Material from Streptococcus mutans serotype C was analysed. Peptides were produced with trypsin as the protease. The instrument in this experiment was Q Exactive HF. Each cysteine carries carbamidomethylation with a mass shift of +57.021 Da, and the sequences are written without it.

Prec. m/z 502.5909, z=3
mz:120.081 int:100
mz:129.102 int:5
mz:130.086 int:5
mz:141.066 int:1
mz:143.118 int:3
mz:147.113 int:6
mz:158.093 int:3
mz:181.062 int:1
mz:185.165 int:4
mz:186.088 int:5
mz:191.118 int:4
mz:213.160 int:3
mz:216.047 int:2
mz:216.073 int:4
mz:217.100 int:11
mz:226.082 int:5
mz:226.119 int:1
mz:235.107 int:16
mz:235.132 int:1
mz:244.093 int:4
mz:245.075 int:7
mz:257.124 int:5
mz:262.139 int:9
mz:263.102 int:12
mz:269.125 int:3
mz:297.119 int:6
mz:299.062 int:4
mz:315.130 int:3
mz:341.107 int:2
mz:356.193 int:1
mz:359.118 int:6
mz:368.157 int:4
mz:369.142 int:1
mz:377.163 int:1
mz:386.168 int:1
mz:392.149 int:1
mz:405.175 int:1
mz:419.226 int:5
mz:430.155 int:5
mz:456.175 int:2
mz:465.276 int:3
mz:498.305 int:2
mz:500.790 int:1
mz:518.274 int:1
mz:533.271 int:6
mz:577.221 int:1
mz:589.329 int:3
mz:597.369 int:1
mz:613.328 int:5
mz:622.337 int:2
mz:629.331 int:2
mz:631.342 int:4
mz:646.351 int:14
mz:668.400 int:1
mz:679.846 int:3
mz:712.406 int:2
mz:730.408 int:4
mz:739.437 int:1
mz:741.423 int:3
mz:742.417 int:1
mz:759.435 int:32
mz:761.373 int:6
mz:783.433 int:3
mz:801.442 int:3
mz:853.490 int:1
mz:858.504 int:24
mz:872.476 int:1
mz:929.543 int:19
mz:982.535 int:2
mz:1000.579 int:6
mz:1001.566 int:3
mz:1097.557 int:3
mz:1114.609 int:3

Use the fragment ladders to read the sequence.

From precursor m/z 502.5909 and charge 3+, the neutral mass comes to 1504.751 Da.

Beginning at water plus a proton (19.018), read the y ions from the C-terminus:
y1 147.113: +128.095 = K
y2 262.139: +115.026 = D
y3 377.163: +115.024 = D
y4 533.271: +156.108 = R
y5 646.351: +113.080 = L/I
y6 759.435: +113.084 = L/I
y7 858.504: +99.069 = V
y8 929.543: +71.039 = A
y9 1000.579: +71.036 = A
y10 1114.609: +114.030 = N
From the final y ion to the whole peptide (MH+): 391.15 = a gap, left open

b ladder (N-terminus first), start = proton (1.007):
b2 263.102: +262.095 = possibly D + F, or M + M (order not shown)
b3 392.149: +129.047 = E
b5 577.221: +185.072 = possibly A + N, or G + Q (order not shown)

What the steps support is [262.095 Da]ENAAVLLRDDK; they leave the rest open. Mass does not tell L from I, so L stands for either.

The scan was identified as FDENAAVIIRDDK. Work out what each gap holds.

The gap of 262.095 is FD, calculated 262.095.
The peptide's calculated mass is 1504.752 Da.

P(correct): 99%
Explained peaks: 147.113 (y_1), 262.139 (y_2), 377.163 (y_3), 533.271 (y_4), 646.351 (y_5), 759.435 (y_6), 858.504 (y_7), 929.543 (y_8), 465.276 (y_8²⁺), 1000.579 (y_9), 500.790 (y_9²⁺), 1114.609 (y_10), 622.337 (y_11²⁺), 679.846 (y_12²⁺), 263.102 (b_2), 392.149 (b_3), 577.221 (b_5), 129.102 (y_1-H2O), 130.086 (y_1-NH3), 629.331 (y_5-NH3), 741.423 (y_6-H2O), 742.417 (y_6-NH3), 613.328 (y_11-H2O²⁺), 235.107 (a_2), 158.093 (internal NA-CO), 185.165 (internal VI-CO), 186.088 (internal NA), 213.160 (internal VI), 226.082 (internal EN-H2O), 244.093 (internal EN), 245.075 (internal DE), 257.124 (internal NAA), 297.119 (internal ENA-H2O), 315.130 (internal ENA), 341.107 (internal DEN-H2O), 356.193 (internal NAAV), 359.118 (internal DEN), 386.168 (internal ENAA), 430.155 (internal DENA), 498.305 (internal IIRD), 120.081 (imm. F)